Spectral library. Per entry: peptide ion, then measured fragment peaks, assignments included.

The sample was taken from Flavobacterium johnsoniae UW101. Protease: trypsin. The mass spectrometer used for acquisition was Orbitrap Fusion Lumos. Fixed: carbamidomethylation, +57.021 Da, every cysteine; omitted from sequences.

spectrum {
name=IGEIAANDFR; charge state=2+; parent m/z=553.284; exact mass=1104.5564
Peak m/z;INTENSITY;Ion
104.374;1.6;
106.858;1.5;
111.449;1.7;
120.080;7.6;imm. F
124.766;1.8;
126.508;1.7;
127.245;1.9;
129.102;5.1;
132.023;1.8;
138.080;2.1;
143.117;3.9;a2
150.711;2.3;
151.644;1.9;
157.133;2.7;int IA-CO
158.092;2.1;y1-NH3
167.951;2.1;
171.112;32.4;b2
172.635;2.1;
175.118;6.1;y1
185.128;4.1;int IA
187.071;8.2;int GE
197.128;7.4;
213.098;2.4;
215.138;8.5;int EI-CO
225.122;2.4;int EI-H2O
243.133;6.5;int EI
254.149;2.6;
259.092;3.1;
272.159;9.0;a3
296.160;3.7;
300.155;61.0;b3
322.186;50.0;y2
326.170;3.4;
371.191;9.4;int GEIA
385.244;7.2;a4
413.238;3.1;b4
442.230;2.8;
483.353;2.6;
551.256;14.0;y4
622.293;40.7;y5
676.302;2.7;y6-NH3
693.330;100.0;y6
794.421;2.5;
806.413;41.2;y7
935.456;15.2;y8
974.467;4.4;y9-H2O
992.477;65.0;y9
}
ID confidence: confident